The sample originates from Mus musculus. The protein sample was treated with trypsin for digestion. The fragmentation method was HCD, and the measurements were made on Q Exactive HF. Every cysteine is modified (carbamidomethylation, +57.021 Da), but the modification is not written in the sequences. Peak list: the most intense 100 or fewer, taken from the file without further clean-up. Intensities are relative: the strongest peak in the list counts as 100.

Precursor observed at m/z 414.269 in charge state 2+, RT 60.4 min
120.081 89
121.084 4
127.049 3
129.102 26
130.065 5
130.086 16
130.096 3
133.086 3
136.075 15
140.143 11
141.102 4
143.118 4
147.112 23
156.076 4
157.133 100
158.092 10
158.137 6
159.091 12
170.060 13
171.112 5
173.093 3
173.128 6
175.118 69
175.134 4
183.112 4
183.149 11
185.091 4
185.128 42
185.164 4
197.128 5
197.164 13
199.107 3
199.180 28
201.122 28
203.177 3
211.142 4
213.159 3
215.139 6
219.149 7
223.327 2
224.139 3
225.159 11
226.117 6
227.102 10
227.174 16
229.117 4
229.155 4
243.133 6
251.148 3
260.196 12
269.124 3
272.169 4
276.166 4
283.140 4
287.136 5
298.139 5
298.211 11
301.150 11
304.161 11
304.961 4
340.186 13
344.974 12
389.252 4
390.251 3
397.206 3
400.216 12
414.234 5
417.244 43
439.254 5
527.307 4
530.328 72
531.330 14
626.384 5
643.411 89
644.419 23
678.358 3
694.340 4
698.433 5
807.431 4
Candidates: {"ALLLLER": "confident"}
Modified residues: none | Monoisotopic mass: 826.5276 Da | Backbone bonds with an ion: 5 of 6 | Measured neutral mass: 826.523 Da | Residues the ladder does not order: A1-L2
Interpreted peaks: 157.133 (a2) | 643.411 (y5) | 530.328 (y4) | 175.118 (y1) | 417.244 (y3) | 185.128 (b2) | 199.180 (int(LL-CO)) | 644.419 (y5 M+1) | 227.174 (int(LL)) | 531.330 (y4 M+1) | 400.216 (y3-NH3) | 304.161 (y2) | 298.211 (b3) | 158.092 (y1-NH3) | 243.133 (int(LE)) | 158.137 (a2 M+1) | 215.139 (int(LE-CO)) | 626.384 (y5-NH3) | 287.136 (y2-NH3)